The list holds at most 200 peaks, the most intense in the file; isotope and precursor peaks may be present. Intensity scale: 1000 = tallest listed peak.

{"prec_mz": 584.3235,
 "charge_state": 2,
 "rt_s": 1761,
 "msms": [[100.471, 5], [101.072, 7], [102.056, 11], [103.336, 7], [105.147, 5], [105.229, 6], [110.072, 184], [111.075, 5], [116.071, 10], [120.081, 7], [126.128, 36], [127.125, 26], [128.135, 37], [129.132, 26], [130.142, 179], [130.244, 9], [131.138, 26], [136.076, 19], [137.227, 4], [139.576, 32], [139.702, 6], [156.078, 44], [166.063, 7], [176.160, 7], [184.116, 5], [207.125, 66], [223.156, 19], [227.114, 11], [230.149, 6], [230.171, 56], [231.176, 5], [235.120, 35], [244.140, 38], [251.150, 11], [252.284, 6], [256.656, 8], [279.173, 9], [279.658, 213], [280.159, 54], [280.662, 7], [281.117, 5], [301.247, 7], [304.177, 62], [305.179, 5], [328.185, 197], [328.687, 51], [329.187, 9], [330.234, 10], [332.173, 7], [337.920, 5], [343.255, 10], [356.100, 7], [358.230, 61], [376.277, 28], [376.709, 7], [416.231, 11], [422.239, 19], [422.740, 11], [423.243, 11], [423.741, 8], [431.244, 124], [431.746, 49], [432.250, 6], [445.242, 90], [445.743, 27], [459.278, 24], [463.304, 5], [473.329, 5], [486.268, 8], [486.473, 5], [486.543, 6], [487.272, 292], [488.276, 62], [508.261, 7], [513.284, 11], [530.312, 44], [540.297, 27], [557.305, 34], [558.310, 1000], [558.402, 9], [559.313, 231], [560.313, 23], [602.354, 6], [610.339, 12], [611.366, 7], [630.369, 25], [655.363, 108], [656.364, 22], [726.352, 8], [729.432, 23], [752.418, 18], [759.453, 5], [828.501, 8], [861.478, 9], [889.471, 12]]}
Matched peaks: 279.173 y(2) +IF | 416.231 y(3) +H | 513.284 y(4) +P | 610.339 y(5) +P | 358.230 b(1) +[TMT6plex]-Q | 487.272 b(2) +E | 558.310 b(3) +A | 655.363 b(4) +P | 752.418 b(5) +P | 889.471 b(6) +H | 445.242 b(6) 2+ | 540.297 b(3)-H2O | 330.234 a(1) | 459.278 a(2) | 530.312 a(3) | 861.478 a(6) | 207.125 PH-CO internal | 223.156 HI-CO internal | 235.120 PH internal | 251.150 HI internal | 332.173 PPH internal | 101.072 Imm-Q | 102.056 Imm-E | 110.072 Imm-H | 120.081 Imm-F | 230.171 whole tag | 126.128 reporter | 127.125 reporter | 128.135 reporter | 129.132 reporter | 130.142 reporter | 131.138 reporter | 111.075 Imm-H isotope | 231.176 whole tag isotope | 445.743 b(6) 2+ isotope | 488.276 b(2) isotope | 559.313 b(3) isotope | 560.313 b(3) 2nd isotope | 656.364 b(4) isotope
Best hit: [TMT6plex]-QEAPPHIF
Confidence: 0.99
Calculated mass: 1166.6287 Da
Share of listed intensity explained: 69%
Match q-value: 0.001
Neutral mass: 1166.632 Da

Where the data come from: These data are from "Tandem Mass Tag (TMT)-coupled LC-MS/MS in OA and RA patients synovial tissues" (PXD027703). The analysed material came from Homo sapiens. Experimental condition: run type: fraction series; material: synovial tissue; mixed groups: rheumatoid arthritis pools and osteoarthritis pools; extract: high pH reversed-phase peptide fraction. Proteins were proteolysed with trypsin. Spectra were acquired by HCD fragmentation; the instrument was Q Exactive.